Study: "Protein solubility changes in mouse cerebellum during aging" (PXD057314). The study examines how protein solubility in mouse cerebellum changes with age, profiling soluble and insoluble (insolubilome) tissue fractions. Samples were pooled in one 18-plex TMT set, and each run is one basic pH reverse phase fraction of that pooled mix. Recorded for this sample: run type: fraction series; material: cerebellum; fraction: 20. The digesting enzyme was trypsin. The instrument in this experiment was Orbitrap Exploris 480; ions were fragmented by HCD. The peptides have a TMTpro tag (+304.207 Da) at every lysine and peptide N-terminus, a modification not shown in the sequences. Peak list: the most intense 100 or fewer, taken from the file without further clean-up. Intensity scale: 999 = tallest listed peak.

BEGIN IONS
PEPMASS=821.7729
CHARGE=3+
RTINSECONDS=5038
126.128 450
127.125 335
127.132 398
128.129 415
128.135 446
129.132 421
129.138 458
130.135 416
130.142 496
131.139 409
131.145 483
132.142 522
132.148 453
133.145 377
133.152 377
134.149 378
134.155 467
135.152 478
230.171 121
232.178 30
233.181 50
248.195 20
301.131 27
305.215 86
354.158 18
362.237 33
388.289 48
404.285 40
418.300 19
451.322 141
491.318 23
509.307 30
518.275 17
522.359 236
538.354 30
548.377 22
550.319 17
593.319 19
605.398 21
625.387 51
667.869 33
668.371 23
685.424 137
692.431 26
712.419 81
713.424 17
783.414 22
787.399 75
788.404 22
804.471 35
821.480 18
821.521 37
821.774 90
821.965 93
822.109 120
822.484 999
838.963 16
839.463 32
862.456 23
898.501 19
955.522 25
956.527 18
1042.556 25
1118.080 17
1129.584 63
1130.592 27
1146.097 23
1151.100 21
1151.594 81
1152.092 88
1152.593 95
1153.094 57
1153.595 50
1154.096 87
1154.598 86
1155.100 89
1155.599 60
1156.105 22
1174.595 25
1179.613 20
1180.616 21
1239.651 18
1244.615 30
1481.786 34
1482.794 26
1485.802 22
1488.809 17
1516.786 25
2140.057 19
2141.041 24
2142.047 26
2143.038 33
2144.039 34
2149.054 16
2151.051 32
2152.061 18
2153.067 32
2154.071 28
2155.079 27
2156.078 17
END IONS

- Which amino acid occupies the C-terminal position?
  K = lysine.

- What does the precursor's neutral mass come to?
  2462.297 Da, the result of (m/z minus 1.00728) times 3.

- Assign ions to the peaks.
  126.128 reporter ion; 127.125 reporter ion; 127.132 reporter ion; 128.129 reporter ion; 128.135 reporter ion; 129.132 reporter ion; 129.138 reporter ion; 130.135 reporter ion; 130.142 reporter ion; 131.139 reporter ion; 131.145 reporter ion; 132.142 reporter ion; 132.148 reporter ion; 133.145 reporter ion; 133.152 reporter ion; 134.149 reporter ion; 134.155 reporter ion; 135.152 reporter ion; 305.215 intact tag; 362.237 b(1); 451.322 y(1); 509.307 b(2); 538.354 y(2); 625.387 y(3); 667.869 b(6)++; 668.371 b(6)++ isotope; 712.419 y(4); 713.424 y(4) isotope; 783.414 b(9)++; 787.399 b(4); 788.404 b(4) isotope; 821.774 p+++; 822.109 p+++ isotope; 838.963 y(10)++; 898.501 y(5); 955.522 y(6); 956.527 y(6) isotope; 1042.556 y(7); 1129.584 y(8); 1130.592 y(8) isotope; 1244.615 y(9)

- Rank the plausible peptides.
  GFYDKDSSGWSSSK 99%

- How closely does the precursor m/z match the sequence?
  The computed m/z is 821.7706; the error is therefore +2.8 ppm.

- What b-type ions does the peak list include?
  b1, b2, b4, b6 and b9.

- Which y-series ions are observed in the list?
  y1, y2, y3, y4, y5, y6, y7, y8, y9 and y10.